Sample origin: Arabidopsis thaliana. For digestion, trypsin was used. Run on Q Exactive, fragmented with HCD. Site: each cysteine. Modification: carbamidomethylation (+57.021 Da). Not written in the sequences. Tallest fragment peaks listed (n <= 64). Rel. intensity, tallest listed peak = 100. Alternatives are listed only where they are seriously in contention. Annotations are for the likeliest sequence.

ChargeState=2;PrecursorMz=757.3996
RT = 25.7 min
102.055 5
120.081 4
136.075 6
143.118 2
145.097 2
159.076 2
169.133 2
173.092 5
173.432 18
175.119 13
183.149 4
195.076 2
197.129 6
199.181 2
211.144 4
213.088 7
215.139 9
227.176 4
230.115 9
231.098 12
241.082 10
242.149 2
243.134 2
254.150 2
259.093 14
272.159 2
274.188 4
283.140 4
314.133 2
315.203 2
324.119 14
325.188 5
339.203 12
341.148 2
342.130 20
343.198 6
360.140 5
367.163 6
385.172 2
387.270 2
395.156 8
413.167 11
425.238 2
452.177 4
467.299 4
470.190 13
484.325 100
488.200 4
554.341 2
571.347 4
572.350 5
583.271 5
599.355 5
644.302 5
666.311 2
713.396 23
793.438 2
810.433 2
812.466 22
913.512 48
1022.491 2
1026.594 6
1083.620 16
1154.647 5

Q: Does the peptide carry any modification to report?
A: None to report.

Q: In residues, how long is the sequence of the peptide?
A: Residue count: 14.

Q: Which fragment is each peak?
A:
y1: 175.12
y3: 387.27
y4: 484.33
y5: 599.36
y6: 713.40
y7: 812.47
y8: 913.51
y9: 1026.59
y10: 1083.62
y11: 1154.65
b2: 259.09
b3: 360.14
b5: 488.20
y4-NH3: 467.30
b2-H2O: 241.08
b3-H2O: 342.13
b4-H2O: 413.17
b5-H2O: 470.19
b6-H2O: 583.27
a1: 102.06
a2: 231.10
int TA-CO: 145.10
int PV-CO: 169.13
int TA: 173.09
int PV: 197.13
int DP: 213.09
int LT: 215.14
int TAG: 230.12
int AGL: 242.15
int GLT-H2O: 254.15
int GLT: 272.16
int TAGL: 343.20
int DPVL: 425.24

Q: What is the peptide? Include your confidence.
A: EETAGLTVNDPVLR
Estimated confidence: 0.99

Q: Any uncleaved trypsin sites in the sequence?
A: No site was missed.

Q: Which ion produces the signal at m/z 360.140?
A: Ion b3 is the peak at m/z 360.140: the first 3 residues (EET), charge 1+.